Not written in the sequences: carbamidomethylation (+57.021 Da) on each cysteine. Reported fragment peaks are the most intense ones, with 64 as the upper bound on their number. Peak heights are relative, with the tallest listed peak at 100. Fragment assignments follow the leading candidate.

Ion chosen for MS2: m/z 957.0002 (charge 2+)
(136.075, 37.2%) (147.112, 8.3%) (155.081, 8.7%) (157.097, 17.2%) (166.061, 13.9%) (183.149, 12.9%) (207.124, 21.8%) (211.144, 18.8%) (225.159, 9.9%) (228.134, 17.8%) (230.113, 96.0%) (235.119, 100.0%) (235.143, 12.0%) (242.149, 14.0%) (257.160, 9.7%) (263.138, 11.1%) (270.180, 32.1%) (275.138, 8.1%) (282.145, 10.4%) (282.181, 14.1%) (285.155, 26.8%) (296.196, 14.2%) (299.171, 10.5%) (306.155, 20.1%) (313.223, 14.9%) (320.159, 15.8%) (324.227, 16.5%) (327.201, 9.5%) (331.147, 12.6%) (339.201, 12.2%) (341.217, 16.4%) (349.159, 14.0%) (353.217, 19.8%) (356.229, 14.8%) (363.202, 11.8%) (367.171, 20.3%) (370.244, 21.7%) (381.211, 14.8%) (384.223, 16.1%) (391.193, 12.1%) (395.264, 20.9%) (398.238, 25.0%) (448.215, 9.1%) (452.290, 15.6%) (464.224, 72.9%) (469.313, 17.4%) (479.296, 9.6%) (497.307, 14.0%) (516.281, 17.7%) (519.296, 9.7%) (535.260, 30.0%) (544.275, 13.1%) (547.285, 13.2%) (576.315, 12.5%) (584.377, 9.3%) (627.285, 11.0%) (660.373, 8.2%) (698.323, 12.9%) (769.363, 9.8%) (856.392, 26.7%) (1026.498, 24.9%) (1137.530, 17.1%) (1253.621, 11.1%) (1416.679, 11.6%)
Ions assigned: 235.119 = int(PH) | 230.113 = y(2) | 464.224 = y(4) | 136.075 = immonium Y | 270.180 = b(3) | 535.260 = y(5) | 285.155 = int(VQG) | 856.392 = y(8) | 398.238 = b(5) | 1026.498 = y(10) | 207.124 = int(PH-CO) | 370.244 = a(5) | 367.171 = y(3) | 306.155 = int(APH) | 228.134 = int(VQ) | 469.313 = a(6) | 157.097 = b(2) | 1137.530 = y(11)-NH3 | 341.217 = b(4) | 320.159 = int(GVY) | 313.223 = a(4) | 349.159 = y(3)-H2O | 242.149 = int(LAG) | 497.307 = b(6) | 698.323 = y(6) | 391.193 = int(YVQ) | 235.143 = int(VY-CO) | 1416.679 = y(13) | 1253.621 = y(12) | 263.138 = int(VY) | 299.171 = int(QGI) | 769.363 = y(7) | 479.296 = b(6)-H2O | 448.215 = int(YVQG) | 660.373 = b(7)
First choice: GVLAGVYVQGISAYAPHPN
How sure: very strong, 99%
Alternative assignments: none found
Molecular formula: C88H133N23O25 | Backbone bonds with an ion: 14 of 18 | Neutral mass: 1911.986 Da | Specificity: one end was not made by the enzyme | Order not fixed by the main ion series: G1-V2, V8-Q9, G10-I11, P18-N19

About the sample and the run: The protease used was trypsin. Acquisition: HCD on Q Exactive.